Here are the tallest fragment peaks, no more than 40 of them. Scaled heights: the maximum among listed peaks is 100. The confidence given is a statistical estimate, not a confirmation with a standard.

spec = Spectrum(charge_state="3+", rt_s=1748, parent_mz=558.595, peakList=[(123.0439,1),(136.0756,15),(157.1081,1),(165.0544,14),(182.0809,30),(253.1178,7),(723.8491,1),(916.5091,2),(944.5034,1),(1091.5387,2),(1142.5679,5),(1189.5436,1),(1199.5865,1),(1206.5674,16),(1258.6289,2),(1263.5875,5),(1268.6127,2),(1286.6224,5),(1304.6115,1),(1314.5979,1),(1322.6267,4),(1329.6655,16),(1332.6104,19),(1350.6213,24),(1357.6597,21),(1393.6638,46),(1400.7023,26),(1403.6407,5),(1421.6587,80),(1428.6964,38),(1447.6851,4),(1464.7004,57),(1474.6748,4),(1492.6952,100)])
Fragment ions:
- b14, 1492.6952
- b13, 1421.6587
- a14, 1464.7004
- a13, 1393.6638
- b14-CH4SO, 1428.6964
- y1, 182.0809
- b12, 1350.6213
- b13-CH4SO, 1357.6597
- b12-H2O, 1332.6104
- b10, 1206.5674
- immonium Y, 136.0756
- y2, 253.1178
- b10-CH4SO, 1142.5679
- b13-H2O, 1403.6407
- b11, 1263.5875
- b12-CH4SO, 1286.6224
- a12, 1322.6267
- b14-H2O, 1474.6748
- b9, 1091.5387
- a8, 916.5091
- b10-NH3, 1189.5436
- b8, 944.5034
- b11-CH4SO, 1199.5865
Interpretation: RPGIYRSNM(ox)DGSAAY
Conf.: 0.98
PTMs: oxidation on M9 | Monoisotopic mass: 1672.7628 Da | Bonds covered: 7 of 14 | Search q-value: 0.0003 | Protein: Sortilin-related receptor (SORL1, A0AAA9TD06) | Organism: Bos taurus | Stretches of unproven order: R1-N8

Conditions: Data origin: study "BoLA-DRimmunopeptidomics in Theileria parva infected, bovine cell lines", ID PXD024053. In terms of species, the sample is from Bos taurus. The peptides under study were measured in the absence of a protease digestion step.